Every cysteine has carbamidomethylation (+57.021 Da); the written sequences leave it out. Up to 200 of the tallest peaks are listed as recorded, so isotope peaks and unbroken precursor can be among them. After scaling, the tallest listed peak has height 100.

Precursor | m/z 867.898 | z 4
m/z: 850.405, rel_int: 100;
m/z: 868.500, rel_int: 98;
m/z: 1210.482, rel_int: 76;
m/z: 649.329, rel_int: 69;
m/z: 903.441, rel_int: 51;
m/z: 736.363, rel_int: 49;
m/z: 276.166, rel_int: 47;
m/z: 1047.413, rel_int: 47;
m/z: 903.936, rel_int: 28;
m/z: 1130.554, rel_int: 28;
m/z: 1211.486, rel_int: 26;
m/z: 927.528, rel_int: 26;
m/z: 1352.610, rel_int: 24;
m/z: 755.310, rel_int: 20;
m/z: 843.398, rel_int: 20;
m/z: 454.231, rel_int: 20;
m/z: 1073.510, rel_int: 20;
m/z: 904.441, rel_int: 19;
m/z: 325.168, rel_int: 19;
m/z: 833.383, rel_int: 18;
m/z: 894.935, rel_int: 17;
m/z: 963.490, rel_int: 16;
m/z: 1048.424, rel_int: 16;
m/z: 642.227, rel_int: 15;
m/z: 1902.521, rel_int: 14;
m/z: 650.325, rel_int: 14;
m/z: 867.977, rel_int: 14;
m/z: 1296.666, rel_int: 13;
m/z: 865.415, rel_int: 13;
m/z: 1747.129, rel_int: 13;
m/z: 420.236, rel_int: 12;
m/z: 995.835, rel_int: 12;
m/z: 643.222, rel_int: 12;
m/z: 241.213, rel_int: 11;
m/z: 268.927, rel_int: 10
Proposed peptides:
1) NTCEHIYEYPELNPDLKEEMINSPFETR (high)
Mods: only the fixed ones
Bonds covered: 11 of 27
Neutral mass: 3467.563 Da
Order not fixed by the main ion series: N1-H5, Y7-E8, P10-N13, P14-K17, E18-M20, P24-E26, T27-R28
Ions assigned: 276.166 [y2], 325.168 [y5^2], 454.231 [int PELN], 642.227 [b5], 649.329 [y5], 736.363 [y6], 755.310 [b6], 833.383 [y7-17], 850.405 [y7], 894.935 [y15-17^2], 903.441 [y15^2], 903.936 [y15^2 M+1], 904.441 [y15^2 M+2], 963.490 [y8], 1047.413 [b8], 1048.424 [b8 M+1], 1210.482 [b9], 1211.486 [b9 M+1], 1352.610 [y11]

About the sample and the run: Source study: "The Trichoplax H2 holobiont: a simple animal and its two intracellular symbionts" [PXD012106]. Sample species: Trichoplax sp. H2. Conditions of this sample: material: whole animals. Digestion: trypsin. Spectra from Q Exactive, fragmentation method HCD.